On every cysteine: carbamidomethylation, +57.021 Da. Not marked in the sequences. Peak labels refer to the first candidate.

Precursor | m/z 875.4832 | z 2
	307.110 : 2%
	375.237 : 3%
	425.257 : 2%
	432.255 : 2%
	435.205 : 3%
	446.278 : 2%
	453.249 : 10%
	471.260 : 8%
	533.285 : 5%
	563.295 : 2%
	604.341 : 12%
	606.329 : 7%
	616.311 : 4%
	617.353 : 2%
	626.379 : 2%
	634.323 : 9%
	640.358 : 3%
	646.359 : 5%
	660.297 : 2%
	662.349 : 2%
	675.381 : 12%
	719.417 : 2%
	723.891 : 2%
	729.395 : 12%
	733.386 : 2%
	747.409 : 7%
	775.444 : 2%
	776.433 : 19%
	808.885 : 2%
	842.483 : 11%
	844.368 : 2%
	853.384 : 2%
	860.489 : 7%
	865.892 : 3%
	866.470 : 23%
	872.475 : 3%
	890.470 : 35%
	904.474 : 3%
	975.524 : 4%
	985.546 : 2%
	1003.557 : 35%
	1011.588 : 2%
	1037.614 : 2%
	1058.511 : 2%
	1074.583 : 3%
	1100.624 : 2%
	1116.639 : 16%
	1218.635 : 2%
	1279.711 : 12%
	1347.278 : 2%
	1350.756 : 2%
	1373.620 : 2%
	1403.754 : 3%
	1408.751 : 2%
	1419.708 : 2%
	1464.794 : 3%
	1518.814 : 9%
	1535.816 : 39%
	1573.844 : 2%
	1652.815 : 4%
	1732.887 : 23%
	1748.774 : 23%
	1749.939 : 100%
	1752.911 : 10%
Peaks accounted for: {"375.237": "y3", "446.278": "y4", "604.341": "y6", "675.381": "y7", "776.433": "y8", "890.470": "y9", "1003.557": "y10", "1116.639": "y11", "1279.711": "y12", "640.358": "y12^2+", "1350.756": "y13", "1464.794": "y15", "1535.816": "y16", "471.260": "b6", "634.323": "b7", "747.409": "b8", "860.489": "b9", "872.475": "y9-H2O", "985.546": "y10-H2O", "723.891": "y15-H2O^2+", "1518.814": "y16-NH3", "453.249": "b6-H2O", "616.311": "b7-H2O", "729.395": "b8-H2O", "842.483": "b9-H2O", "606.329": "a7", "719.417": "a8", "866.470": "precursor-H2O^2+"}
Potential peptides:
#1 TIAGGAYLLNTASAATVR | 0.99
PTMs: none
Monoisotopic mass: 1748.9421 Da
Explained intensity: 57%
Backbone bonds with an ion: 12 of 17
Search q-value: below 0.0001
Source protein: Ribosomal protein L37a (AM587_10005818, W2MB15)
Location: 63-80
Taxon: Phytophthora nicotianae
Measured neutral mass: 1748.952 Da
Apparently also in the isolation window: VYAEAGSVAEETLGSIR, charge 2, m/z 876.45; its peaks: y8 904.474, y10 1074.583, y12 1218.635, y16 1652.815

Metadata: The biological material was derived from Phytophthora nicotianae. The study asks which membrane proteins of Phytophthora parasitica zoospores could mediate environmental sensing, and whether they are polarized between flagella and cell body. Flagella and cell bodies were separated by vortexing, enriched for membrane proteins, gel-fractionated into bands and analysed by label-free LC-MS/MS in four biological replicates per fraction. Sample conditions: material: zoospore flagella membrane fraction; time: zoospore stage; medium: V8 liquid medium, then 2% water agar for 7 days, zoospores released in water; extract: membrane-enriched (Mem-PER), SDS-PAGE gel band in-gel tryptic digest. The proteins underwent trypsin digestion. The instrument in this experiment was timsTOF Pro.